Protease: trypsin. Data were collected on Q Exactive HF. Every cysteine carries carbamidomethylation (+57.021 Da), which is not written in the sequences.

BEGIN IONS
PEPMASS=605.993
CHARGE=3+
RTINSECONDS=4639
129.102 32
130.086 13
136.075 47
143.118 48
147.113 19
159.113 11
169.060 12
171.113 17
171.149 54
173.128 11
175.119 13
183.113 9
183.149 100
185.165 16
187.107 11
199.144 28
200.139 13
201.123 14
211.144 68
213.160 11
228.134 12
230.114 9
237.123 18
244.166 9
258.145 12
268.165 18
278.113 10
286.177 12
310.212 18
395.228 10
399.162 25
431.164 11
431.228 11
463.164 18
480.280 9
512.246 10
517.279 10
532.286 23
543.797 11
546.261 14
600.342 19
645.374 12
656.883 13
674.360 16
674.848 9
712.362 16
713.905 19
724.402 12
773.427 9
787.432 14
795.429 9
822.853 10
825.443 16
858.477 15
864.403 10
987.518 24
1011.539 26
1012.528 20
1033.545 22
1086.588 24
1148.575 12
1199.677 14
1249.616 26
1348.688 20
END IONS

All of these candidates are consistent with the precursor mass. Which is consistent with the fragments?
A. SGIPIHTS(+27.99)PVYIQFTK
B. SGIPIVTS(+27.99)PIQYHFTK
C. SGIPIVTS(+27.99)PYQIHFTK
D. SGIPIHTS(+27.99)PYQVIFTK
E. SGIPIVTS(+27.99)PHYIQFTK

Select C (SGIPIVTS(+27.99)PYQIHFTK).

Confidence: 0.85
Identified fragments: 129.102 is y1-H2O, 130.086 is y1-NH3, 136.075 is imm(Y), 147.113 is y1, 258.145 is b3, 268.165 is int GIP, 310.212 is int PIV, 395.228 is y3, 517.279 is y8^2, 532.286 is y4, 645.374 is y5, 674.848 is y11^2, 773.427 is y6, 1033.545 is y8, 1148.575 is y9, 1249.616 is y10, 1348.688 is y11